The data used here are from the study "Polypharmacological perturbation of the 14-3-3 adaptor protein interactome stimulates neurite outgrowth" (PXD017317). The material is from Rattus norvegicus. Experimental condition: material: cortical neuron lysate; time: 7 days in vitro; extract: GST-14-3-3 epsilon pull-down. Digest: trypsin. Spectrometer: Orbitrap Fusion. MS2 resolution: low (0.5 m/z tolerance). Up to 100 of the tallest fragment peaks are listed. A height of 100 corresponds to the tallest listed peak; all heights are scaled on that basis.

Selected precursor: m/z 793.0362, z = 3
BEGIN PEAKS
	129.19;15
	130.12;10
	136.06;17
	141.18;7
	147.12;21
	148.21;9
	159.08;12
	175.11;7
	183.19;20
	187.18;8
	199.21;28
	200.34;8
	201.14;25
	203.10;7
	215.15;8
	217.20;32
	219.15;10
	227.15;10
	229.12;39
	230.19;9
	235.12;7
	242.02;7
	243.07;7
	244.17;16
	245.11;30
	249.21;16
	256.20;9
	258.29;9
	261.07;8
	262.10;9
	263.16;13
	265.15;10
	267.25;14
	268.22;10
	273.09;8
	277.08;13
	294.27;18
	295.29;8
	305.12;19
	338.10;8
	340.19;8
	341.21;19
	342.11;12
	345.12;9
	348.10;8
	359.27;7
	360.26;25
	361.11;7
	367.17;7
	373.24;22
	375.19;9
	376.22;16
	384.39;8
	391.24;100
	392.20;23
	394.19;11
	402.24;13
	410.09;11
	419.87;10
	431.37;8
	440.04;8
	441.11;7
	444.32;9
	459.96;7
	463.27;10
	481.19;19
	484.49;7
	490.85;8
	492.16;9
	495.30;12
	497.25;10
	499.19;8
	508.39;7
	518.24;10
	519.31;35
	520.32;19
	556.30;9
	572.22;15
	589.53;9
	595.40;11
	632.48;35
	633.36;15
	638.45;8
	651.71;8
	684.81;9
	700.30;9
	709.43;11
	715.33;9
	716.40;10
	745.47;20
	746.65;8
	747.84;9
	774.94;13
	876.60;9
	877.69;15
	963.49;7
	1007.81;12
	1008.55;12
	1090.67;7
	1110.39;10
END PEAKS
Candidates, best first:
1) IDMYADGTQDLM(+15.99)MMIIGAPFK (prob. 85%)
2) IDMYADGTQDLMM(+15.99)MIIGAPFK (prob. 10%)
Molecular formula: C104H165N23O32S4
Error: -0.3 ppm
Bond coverage: 10 of 20
Stretches of unproven order: I1-D2, Y4-D10, L11-M13, G17-A18
Interpreted peaks for the first candidate:
mz,ion
147.12,y1
294.27,y2
391.24,y3
519.31,y5
632.48,y6
745.47,y7
876.60,y8
229.12,b2
360.26,b3
1110.39,b10
444.32,y4-18
201.14,a2
373.24,y3-18 or y7(2+)
136.06,immonium Y
361.11,b3 iso1
392.20,y3 iso1
633.36,y6 iso1
746.65,y7 iso1